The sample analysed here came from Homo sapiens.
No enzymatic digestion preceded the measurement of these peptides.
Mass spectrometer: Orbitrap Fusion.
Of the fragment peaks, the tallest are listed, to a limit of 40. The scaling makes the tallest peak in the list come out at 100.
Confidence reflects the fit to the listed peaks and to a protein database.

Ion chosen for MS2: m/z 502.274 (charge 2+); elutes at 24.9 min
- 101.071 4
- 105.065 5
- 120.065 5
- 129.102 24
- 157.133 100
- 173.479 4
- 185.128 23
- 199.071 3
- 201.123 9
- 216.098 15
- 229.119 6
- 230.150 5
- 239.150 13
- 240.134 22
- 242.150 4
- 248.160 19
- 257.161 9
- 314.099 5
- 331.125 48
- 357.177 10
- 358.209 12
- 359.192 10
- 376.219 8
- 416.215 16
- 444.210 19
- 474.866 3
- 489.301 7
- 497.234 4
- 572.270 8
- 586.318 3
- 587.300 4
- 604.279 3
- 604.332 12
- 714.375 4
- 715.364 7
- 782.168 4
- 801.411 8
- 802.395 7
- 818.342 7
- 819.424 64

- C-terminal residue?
  Threonine, i.e. T.

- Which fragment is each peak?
  120.065: y1 +T | 248.160: y2 +K | 376.219: y3 +Q | 489.301: y4 +I | 604.332: y5 +D | 819.424: y7 +SQ | 185.128: b2 +AL | 230.150: y2-H2O | 358.209: y3-H2O | 359.192: y3-NH3 | 586.318: y5-H2O | 587.300: y5-NH3 | 714.375: y6-H2O | 715.364: y6-NH3 | 801.411: y7-H2O | 802.395: y7-NH3 | 497.234: b5-H2O | 157.133: a2 | 201.123: internal LS | 216.098: internal SQ | 229.119: internal DI | 242.150: internal IQ | 257.161: internal QK | 331.125: internal SQD | 357.177: internal QDI | 444.210: internal LSQD | 101.071: imm(Q)

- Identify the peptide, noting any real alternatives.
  {"ALSQDIQKT": "very strong"}

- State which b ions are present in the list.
  b2.

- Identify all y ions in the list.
  y1, y2, y3, y4, y5 and y7.